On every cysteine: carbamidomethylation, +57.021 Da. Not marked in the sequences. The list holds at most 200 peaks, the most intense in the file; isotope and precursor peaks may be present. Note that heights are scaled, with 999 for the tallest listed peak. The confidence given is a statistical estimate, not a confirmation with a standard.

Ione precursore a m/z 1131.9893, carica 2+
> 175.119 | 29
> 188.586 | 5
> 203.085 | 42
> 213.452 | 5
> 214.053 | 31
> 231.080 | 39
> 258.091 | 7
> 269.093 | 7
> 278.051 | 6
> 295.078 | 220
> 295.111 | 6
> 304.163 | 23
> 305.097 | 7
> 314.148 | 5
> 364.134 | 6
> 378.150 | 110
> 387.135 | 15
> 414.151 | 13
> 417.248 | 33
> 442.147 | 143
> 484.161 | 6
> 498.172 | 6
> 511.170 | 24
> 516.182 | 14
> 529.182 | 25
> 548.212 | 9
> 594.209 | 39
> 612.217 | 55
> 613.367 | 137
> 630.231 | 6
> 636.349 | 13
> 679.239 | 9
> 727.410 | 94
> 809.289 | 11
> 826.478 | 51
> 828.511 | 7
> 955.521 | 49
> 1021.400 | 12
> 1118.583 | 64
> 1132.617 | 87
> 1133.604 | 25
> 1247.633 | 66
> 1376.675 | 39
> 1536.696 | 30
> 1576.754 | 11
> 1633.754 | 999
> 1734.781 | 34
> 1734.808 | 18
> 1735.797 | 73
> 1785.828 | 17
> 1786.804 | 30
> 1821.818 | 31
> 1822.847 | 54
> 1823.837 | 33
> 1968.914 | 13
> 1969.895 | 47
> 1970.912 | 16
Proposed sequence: M(+15.99)M(+15.99)FSTPCEEYEVNPVLER
Match confidence: 99%
Mods: oxidation on M1 and oxidation on M2; Share of listed intensity explained: 78%; Bonds covered: 15 of 17; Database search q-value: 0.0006; Precursor neutral mass: 2261.964 Da
Interpreted peaks: 175.119 y1, 304.163 y2, 417.248 y3, 613.367 y5, 727.410 y6, 826.478 y7, 955.521 y8, 1118.583 y9, 1247.633 y10, 1376.675 y11, 1536.696 y12, 1633.754 y13, 1734.808 y14, 1821.818 y15, 1968.914 y16, 295.078 b2, 442.147 b3, 529.182 b4, 630.231 b5, 231.080 b2-CH4SO, 378.150 b3-CH4SO, 511.170 b4-H2O, 612.217 b5-H2O, 414.151 a3, 258.091 int(PC), 295.111 int(M(+15.99)F), 387.135 int(PCE), 679.239 int(PCEEY)

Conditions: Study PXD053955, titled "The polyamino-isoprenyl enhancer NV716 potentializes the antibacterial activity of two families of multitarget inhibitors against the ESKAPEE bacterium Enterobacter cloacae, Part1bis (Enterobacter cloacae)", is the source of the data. The analysed material came from Enterobacter cloacae. Experimental condition: strain: ATCC 23355; material: cell lysate; extract: streptavidin enrichment of click-labelled proteins. Protease for the digest: trypsin. The peptides were measured on Q Exactive Plus. The peak lists were processed by MaxQuant, which moves fragments of known charge to their 1+ m/z.